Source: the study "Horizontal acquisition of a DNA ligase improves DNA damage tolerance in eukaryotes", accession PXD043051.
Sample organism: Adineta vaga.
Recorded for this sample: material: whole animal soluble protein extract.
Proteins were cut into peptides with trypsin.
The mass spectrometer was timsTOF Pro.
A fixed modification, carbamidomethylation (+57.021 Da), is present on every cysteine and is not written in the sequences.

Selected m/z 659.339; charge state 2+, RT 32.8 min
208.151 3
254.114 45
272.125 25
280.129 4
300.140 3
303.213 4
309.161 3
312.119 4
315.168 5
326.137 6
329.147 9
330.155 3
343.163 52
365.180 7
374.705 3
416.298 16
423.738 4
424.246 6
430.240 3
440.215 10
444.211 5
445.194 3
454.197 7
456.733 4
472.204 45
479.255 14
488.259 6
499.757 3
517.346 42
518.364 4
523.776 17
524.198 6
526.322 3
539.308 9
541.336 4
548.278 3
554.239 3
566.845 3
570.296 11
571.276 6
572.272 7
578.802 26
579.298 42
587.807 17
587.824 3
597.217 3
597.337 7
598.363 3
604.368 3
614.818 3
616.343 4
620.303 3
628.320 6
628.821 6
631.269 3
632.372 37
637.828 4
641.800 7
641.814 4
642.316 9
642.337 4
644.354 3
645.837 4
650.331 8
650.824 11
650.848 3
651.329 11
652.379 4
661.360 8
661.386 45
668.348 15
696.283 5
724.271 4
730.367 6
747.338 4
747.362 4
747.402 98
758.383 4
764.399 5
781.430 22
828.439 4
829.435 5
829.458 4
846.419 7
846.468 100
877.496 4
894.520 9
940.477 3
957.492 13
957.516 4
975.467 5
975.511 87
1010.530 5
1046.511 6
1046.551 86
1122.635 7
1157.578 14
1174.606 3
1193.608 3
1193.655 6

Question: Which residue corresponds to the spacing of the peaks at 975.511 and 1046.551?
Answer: The distance between the peaks is 71.040, which fits the residue mass of alanine (A), 71.037.

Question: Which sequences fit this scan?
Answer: (+42.01)-TQAEVDDTLKR
Assignment confidence: very strong, 99%
Other possibilities: n/a

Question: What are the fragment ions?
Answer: 254.114 b2-H2O+ | 272.125 b2+ | 303.213 y2+ | 315.168 a3+ | 326.137 b3-NH3+ | 329.147 int QAE | 343.163 b3+ | 416.298 y3+ | 423.738 y7++ | 444.211 a4+ | 445.194 int DDTL | 454.197 b4-H2O+ | 472.204 b4+ | 479.255 y8-H2O++ | 488.259 y8++ | 517.346 y4+ | 523.776 y9++ | 571.276 b5+ | 578.802 y10-H2O++ | 579.298 y10-NH3++ | 587.807 y10++ | 632.372 y5+ | 650.331 p-H2O++ | 650.824 p-NH3++ | 651.329 p-NH3++ 13C | 730.367 y6-NH3+ | 747.402 y6+ | 829.435 y7-NH3+ | 846.468 y7+ | 957.492 y8-H2O+ | 975.511 y8+ | 1046.551 y9+ | 1157.578 y10-NH3+ | 1174.606 y10+